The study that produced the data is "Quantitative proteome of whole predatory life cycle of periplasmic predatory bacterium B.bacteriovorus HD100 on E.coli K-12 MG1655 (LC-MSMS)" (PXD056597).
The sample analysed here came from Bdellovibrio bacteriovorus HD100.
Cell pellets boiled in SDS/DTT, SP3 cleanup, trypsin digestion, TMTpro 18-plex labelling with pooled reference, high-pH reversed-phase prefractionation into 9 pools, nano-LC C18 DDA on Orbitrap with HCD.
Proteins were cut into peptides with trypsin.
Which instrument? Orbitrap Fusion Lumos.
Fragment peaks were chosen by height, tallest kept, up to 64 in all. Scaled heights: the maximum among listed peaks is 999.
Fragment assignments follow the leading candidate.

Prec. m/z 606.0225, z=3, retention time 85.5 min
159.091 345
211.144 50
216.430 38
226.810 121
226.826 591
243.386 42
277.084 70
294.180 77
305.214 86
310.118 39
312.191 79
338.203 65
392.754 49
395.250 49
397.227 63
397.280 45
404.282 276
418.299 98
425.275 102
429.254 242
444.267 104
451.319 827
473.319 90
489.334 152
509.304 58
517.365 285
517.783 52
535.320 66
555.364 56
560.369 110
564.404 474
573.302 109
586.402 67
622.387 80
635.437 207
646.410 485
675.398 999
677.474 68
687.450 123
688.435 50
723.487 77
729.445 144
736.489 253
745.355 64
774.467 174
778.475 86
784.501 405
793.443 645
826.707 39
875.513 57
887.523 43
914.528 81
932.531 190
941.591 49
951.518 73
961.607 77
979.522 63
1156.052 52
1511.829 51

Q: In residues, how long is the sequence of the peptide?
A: Peptide length = 10 residues.

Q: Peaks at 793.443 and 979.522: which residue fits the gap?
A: A residue mass of 186.079, that of tryptophan (W), matches the observed gap of 186.079.

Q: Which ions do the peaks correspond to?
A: 451.319 y1 +K(+304.21) | 564.404 y2 +L | 635.437 y3 +A | 736.489 y4 +T | 404.282 b1 +(+304.21)-V | 517.365 b2 +L | 646.410 b3 +E | 793.443 b4 +M(+15.99) | 979.522 b5 +W | 729.445 b4-CH4SO | 277.084 internal EM(+15.99) | 159.091 immonium W | 305.214 intact tag

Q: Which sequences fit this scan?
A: (+304.21)-VLEM(+15.99)WTTALK(+304.21) - 99%

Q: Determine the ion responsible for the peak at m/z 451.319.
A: m/z 451.319 is y1: the last residue (K), charge 1+.